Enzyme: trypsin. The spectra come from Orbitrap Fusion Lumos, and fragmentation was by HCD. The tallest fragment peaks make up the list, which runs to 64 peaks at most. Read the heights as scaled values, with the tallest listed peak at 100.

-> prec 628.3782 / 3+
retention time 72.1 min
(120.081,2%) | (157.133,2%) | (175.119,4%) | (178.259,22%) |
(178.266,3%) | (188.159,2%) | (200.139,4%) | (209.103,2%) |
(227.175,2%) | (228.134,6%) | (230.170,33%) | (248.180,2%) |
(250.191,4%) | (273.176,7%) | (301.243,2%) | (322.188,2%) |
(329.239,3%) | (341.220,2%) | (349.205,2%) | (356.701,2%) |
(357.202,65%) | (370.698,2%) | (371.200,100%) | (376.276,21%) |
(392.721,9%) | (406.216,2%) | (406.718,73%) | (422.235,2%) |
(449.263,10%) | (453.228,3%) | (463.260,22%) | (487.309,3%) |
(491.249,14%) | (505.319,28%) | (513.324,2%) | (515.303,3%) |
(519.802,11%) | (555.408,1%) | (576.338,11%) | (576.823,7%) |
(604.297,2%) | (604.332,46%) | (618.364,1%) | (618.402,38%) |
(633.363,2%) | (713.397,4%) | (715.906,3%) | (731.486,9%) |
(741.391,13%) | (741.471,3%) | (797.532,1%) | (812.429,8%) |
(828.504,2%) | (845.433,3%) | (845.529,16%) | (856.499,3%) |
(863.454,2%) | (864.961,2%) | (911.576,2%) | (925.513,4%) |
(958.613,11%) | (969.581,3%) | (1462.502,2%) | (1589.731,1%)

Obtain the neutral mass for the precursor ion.
M = (m/z − 1.00728) × 3 = 1882.113 Da.

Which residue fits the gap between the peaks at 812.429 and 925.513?
The gap is 113.084, which matches leucine or isoleucine (L/I), residue mass 113.084.

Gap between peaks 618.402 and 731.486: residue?
Here the gap is 113.084, a match for leucine or isoleucine (L/I) with its residue mass of 113.084.

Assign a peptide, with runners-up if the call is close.
[TMT6plex]-TC[Carbamidomethyl]LHAILNILEK[TMT6plex]
Reliability: 99%

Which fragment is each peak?
int(LN-CO) = 200.14, int(HA) = 209.10, int(IL) = 227.18, int(LN) = 228.13, tag ion = 230.17, int(LHA) = 322.19, int(ILN) = 341.22, b4++ = 371.20, y1 = 376.28, b5++ = 406.72, b6++ = 463.26, y2-H2O = 487.31, b2 = 491.25, y2 = 505.32, b7++ = 519.80, a3 = 576.34, b8++ = 576.82, b3 = 604.33, y3 = 618.40, b9++ = 633.36, a4 = 713.40, y4 = 731.49, b4 = 741.39, b5 = 812.43, y5-NH3 = 828.50, y5 = 845.53, b6 = 925.51, y6 = 958.61

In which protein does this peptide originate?
Nucleoporin 205 (Nup205, A0A8C2QIQ7), residues 1078 to 1089 (other genes whose proteins hold it: 1).

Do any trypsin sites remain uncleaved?
The peptide contains none.